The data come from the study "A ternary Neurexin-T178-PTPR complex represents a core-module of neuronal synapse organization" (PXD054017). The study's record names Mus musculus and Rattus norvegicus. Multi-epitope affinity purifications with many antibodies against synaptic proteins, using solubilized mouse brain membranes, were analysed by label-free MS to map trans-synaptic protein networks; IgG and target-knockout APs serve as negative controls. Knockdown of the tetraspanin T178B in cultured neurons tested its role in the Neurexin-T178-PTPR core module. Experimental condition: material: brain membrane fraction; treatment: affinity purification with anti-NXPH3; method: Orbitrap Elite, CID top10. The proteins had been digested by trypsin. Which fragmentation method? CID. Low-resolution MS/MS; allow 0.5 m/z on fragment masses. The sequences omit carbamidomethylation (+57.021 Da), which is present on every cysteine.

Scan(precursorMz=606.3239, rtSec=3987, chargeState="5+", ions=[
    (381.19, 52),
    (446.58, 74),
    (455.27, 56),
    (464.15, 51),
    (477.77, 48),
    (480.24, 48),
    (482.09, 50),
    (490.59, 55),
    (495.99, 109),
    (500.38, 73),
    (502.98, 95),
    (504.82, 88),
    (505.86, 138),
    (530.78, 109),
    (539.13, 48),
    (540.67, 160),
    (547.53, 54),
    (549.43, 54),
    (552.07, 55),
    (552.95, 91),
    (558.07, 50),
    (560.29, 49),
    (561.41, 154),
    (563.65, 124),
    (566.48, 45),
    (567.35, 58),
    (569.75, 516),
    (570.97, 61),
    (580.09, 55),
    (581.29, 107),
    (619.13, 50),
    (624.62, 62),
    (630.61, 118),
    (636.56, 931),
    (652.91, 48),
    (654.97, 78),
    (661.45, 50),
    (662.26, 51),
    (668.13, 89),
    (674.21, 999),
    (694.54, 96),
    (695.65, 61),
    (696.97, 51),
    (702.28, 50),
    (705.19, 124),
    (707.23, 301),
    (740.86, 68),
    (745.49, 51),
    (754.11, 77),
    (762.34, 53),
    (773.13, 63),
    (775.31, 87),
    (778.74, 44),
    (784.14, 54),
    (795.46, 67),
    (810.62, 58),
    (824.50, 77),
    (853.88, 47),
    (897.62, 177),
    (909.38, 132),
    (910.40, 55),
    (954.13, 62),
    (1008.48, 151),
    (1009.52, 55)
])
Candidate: KENEGFGFVIISSLNRPESGATITVPHK
Certainty: firm, 99%
Formula: C135H215N37O42 | Theoretical neutral mass: 3026.5825 Da | Intensity explained: 63% | Backbone bonds with an ion: 15 of 27 | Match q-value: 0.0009 | Precursor neutral mass: 3026.583 Da | Residues the ladder does not order: K1-F6, N15-E18, S19-A21, P26-K28
Interpreted peaks:
381.19  y3
480.24  y4
502.98  y14 3+
504.82  b9 2+
505.86  y10 2+
540.67  y15 3+
561.41  b10 2+
569.75  y16 3+
581.29  y5
636.56  y18 3+
674.21  y19 3+
694.54  y6
705.19  b6
707.23  y20 3+
762.34  b7
775.31  y22 3+
795.46  y7
897.62  y17 2+
909.38  b8
910.40  b8 M+1
954.13  y18 2+
1008.48  b9